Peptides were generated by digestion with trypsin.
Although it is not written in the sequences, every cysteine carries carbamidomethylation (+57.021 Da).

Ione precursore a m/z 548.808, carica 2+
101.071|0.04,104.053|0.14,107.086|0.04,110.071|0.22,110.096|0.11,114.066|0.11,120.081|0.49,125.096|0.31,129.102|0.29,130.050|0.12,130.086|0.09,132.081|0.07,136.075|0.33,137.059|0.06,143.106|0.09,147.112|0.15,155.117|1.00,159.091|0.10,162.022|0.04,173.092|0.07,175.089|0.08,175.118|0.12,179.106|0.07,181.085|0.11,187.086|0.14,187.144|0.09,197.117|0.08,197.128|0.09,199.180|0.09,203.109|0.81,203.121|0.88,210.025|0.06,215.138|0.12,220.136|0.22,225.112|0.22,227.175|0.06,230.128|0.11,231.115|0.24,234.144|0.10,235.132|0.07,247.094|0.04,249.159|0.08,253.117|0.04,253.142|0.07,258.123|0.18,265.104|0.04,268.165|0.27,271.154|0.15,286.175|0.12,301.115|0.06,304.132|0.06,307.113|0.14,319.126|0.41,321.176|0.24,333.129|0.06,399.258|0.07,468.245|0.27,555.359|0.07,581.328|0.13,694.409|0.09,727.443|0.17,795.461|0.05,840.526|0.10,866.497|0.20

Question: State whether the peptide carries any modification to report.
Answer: Negative.

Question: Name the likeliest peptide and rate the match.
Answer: VMATLLFSSK, 99%

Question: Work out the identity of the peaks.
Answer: 203.121 [a2] | 120.081 [F immonium] | 129.102 [y1-H2O] | 268.165 [internal-ATL-H2O] | 468.245 [y4] | 231.115 [b2] | 321.176 [y3] | 866.497 [y8] | 147.112 [y1] | 104.053 [M immonium] | 581.328 [y5] | 286.175 [internal-ATL] | 234.144 [y2] | 694.409 [y6] | 130.086 [y1-NH3] | 399.258 [internal-ATLL] | 304.132 [internal-MAT] | 795.461 [y7]

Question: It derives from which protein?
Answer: Secretoglobin, family 2B, member 2 (Scgb2b2, A0ABK0LIZ3), residues 128 to 137 (other genes whose proteins hold it: 1).

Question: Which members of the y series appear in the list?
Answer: y1, y2, y3, y4, y5, y6, y7 and y8.

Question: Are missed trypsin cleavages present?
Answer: No, none.